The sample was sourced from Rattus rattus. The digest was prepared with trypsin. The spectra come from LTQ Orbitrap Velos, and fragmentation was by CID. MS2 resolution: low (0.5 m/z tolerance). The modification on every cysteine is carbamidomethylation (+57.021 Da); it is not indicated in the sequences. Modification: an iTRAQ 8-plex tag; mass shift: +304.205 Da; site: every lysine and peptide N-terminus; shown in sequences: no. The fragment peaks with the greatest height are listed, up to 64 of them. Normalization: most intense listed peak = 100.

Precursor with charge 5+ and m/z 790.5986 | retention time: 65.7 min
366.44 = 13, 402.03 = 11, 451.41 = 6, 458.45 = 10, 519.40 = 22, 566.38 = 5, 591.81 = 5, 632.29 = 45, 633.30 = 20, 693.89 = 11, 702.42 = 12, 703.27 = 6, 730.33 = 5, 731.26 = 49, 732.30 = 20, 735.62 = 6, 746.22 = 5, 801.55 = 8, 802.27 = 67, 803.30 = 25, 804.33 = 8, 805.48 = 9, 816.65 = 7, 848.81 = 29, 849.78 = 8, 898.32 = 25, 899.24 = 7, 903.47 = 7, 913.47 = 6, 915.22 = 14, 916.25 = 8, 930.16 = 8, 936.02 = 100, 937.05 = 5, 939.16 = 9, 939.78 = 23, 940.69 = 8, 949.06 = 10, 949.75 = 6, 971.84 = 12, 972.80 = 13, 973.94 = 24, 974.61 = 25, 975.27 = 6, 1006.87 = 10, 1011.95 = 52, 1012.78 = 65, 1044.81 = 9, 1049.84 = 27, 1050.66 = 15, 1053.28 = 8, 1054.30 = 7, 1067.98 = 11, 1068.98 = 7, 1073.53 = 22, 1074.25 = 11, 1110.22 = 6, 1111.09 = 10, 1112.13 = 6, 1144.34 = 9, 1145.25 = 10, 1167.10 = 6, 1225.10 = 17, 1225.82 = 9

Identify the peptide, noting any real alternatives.
VDIVAINDPFIDLNYM(+15.99)VYM(+15.99)FQYDSTHGK (99%)

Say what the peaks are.
y4 = 746.22, y9++ = 693.89, y13++ = 971.84, y14++ = 1053.28, y15++ = 1110.22, y16++ = 1167.10, y17+++ = 816.65, y19+++ = 903.47, y20+++ = 936.02, y22+++ = 1011.95, y23+++ = 1049.84, y24+++ = 1073.53, b3 = 632.29, b4 = 731.26, b5 = 802.27, b6 = 915.22, b14-H2O++ = 913.47, b8 or y26+++ = 1144.34, b3 iso1 = 633.30, b4 iso1 = 732.30, b5 iso1 = 803.30, b6 iso1 = 916.25